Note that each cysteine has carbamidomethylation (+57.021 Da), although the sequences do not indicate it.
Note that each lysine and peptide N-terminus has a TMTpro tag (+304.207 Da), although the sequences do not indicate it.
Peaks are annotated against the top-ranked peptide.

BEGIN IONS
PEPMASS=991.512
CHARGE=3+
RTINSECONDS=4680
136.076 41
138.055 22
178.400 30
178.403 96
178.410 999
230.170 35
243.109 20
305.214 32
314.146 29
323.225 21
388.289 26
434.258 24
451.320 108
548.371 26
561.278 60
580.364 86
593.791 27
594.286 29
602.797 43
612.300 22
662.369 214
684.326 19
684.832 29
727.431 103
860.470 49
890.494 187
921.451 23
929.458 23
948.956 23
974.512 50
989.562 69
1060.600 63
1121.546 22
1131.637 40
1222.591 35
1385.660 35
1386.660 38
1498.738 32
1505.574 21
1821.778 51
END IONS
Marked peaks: 451.320 (y1 +K), 580.364 (y2 +E), 727.431 (y3 +F), 890.494 (y4 +Y), 989.562 (y5 +V), 1060.600 (y6 +A), 1131.637 (y7 +A), 434.258 (b1 +E), 662.369 (b3 +LD), 860.470 (b5 +PT), 974.512 (b6 +N), 1121.546 (b7 +M(ox)), 1222.591 (b8 +T), 1385.660 (b9 +Y), 1498.738 (b10 +I), 314.146 (NQA internal), 136.076 (Imm-Y), 305.214 (whole tag), 1386.660 (b9 13C)
Best candidate: ELDPTNM(ox)TYITNQAAVYFEK
Confidence: 0.99
Modifications: oxidation on M7 | Molecular formula: C121[13C]14H208N26[15N]4O42S | Bonds covered: 15 of 19 | Taxon: Homo sapiens | Precursor neutral mass: 2971.514 Da

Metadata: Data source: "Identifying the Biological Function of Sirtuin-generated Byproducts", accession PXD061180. Organism(s): Homo sapiens. Sample conditions: strain: HCT116; material: cell lysate; extract: soluble fraction after 48-58 °C heat gradient; multiplexed treatments: water control, O-acetyl-ADP-ribose, ADP-ribose, nicotinamide, NAD, AMP (1 mM each). For digestion, trypsin was used. Instrument and fragmentation method: Orbitrap Fusion Lumos, HCD.